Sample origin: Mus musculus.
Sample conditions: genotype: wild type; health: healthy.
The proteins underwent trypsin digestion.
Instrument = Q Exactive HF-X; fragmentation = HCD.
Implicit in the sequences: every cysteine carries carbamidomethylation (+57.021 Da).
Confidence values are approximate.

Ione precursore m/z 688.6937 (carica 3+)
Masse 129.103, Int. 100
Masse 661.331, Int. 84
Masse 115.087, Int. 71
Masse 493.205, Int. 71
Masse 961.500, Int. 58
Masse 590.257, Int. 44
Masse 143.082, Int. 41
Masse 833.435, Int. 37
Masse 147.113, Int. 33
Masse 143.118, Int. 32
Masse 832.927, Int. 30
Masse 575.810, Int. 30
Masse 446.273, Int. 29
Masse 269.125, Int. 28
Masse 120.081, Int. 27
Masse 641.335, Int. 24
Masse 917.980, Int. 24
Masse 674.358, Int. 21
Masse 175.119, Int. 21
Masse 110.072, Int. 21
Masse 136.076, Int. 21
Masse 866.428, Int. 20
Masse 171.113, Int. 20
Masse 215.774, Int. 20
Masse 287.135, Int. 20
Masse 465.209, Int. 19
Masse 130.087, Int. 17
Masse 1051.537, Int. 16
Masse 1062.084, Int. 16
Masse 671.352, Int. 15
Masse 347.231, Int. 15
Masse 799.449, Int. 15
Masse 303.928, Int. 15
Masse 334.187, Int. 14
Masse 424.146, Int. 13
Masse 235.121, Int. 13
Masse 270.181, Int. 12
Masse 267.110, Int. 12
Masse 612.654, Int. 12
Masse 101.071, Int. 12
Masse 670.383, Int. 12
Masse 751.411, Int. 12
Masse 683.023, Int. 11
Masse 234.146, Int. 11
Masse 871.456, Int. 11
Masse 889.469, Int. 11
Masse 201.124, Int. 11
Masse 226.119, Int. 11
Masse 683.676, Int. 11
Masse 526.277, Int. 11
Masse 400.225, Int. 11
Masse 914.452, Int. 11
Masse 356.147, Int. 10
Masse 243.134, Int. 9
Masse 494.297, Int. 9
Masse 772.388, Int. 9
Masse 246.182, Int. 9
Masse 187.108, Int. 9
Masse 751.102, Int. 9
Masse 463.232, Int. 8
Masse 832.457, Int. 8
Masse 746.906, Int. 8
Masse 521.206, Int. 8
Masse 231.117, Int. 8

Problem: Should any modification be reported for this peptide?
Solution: Modified: yes (carbamylation on the N-terminus).

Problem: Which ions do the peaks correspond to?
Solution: 129.103 [y1-H2O], 115.087 [a1], 961.500 [y18^2], 143.082 [b1], 833.435 [y15^2 iso1], 147.113 [y1], 832.927 [y15^2], 575.810 [y10^2], 269.125 [b3-H2O], 120.081 [Imm-F], 641.335 [y18^3], 917.980 [y17^2], 866.428 [y7], 287.135 [b3], 130.087 [y1-NH3], 1051.537 [y9], 347.231 [y3], 101.071 [Imm-Q], 751.411 [y6], 683.023 [precursor-NH3^3], 889.469 [y16^2], 526.277 [y9^2], 400.225 [b4], 914.452 [b9], 494.297 [y4], 246.182 [y2], 746.906 [y13^2]

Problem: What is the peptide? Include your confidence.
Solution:
1. (+43.01)-VSGLGDKVDVGKDQEFTVK, 85%
2. another sequence or form, 15%